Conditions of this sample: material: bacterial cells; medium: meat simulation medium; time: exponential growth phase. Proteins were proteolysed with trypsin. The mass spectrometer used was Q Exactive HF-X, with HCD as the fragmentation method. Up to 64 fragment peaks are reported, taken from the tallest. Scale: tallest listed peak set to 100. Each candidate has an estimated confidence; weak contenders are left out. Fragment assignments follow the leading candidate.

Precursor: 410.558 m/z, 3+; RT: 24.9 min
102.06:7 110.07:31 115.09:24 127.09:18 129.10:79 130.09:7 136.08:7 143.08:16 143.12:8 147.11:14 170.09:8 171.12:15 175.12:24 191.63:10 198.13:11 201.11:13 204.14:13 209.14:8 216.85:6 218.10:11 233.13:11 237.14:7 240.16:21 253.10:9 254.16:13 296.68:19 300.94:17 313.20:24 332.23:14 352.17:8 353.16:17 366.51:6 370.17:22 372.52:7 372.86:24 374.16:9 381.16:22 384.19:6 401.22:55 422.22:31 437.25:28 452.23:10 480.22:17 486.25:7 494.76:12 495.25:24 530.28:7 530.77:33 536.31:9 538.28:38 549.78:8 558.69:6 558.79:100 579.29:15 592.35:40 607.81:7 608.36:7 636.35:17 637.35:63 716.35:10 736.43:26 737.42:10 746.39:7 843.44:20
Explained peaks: 175.12 (y1), 401.22 (y3), 201.11 (y3++), 538.28 (y4), 637.35 (y5), 736.43 (y6), 437.25 (y7++), 494.76 (y8++), 530.28 (y9++), 558.79 (y10++), 372.86 (y10+++), 171.12 (b2), 384.19 (y3-NH3), 486.25 (y8-NH3++), 549.78 (y10-H2O++), 143.12 (a2), 352.17 (internal DHV), 381.16 (internal GADH), 102.06 (imm(E)), 110.07 (imm(H))
Top candidate: IGADHVVHPER
Estimated confidence: confident
Alternative assignments: none found
Calculated monoisotopic mass: 1228.6313 Da | Cleavages seen: 9 of 10 | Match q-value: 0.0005 | Source protein: TrkA family potassium uptake protein (CKN69_11330, A0A2R8A1I4) | Protein positions: 112-122 | Organism: Carnobacterium divergens
Probably mixed in: GVRPPEPYKGK/3 at m/z 409.91, with 147.11 (y1), 204.14 (y2), 313.20 (b3), 332.23 (y3), 592.35 (y5), 636.35 (b6)